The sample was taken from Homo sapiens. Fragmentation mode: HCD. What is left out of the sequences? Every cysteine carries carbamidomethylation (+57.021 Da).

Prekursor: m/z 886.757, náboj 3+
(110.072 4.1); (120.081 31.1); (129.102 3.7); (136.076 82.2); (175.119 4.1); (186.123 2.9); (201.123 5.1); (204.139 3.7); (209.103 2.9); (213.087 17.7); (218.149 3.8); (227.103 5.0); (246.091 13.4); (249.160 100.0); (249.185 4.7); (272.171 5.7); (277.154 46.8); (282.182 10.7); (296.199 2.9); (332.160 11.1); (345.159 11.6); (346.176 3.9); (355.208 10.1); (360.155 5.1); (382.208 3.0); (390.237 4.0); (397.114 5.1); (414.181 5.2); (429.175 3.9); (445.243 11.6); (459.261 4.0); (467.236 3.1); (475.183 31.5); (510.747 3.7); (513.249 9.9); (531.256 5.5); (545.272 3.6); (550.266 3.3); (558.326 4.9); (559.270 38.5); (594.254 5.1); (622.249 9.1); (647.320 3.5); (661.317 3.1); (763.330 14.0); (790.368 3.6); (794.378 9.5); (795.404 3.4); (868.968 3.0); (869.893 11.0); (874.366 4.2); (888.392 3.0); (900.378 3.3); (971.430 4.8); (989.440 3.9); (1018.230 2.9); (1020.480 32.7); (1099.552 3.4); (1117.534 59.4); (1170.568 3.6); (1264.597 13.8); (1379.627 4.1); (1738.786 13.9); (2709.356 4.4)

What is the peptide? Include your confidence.
YILSVMNVPDFDFPPEFYEHAK
How sure: 0.99
Alternative assignments: nothing close

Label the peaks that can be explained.
110.072: immonium H
120.081: immonium F
129.102: y1-18
136.076: immonium Y
201.123: y2-17
209.103: internal HA
213.087: internal PD
218.149: y2
227.103: internal PE
246.091: internal MN
249.160: a2
277.154: b2
345.159: internal VMN
355.208: y3
360.155: internal PDF
390.237: b3
459.261: b4-18
475.183: internal PDFD
510.747: y8^2+
550.266: y9-18^2+
558.326: b5-18
559.270: y9^2+
622.249: internal PDFDF
647.320: y5
763.330: internal PPEFYE
794.378: y6
869.893: y14^2+
1020.480: y8
1117.534: y9
1264.597: y10
1379.627: y11
1738.786: y14

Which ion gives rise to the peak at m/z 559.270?
m/z 559.270 corresponds to y9^2+, i.e. the last 9 residues (PPEFYEHAK), charge 2+.

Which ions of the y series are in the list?
y2, y3, y5, y6, y8, y9, y10, y11 and y14.

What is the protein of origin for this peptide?
Guanine nucleotide-binding protein G(s) subunit alpha isoforms short (GNAS, P63092), residues 130 to 151.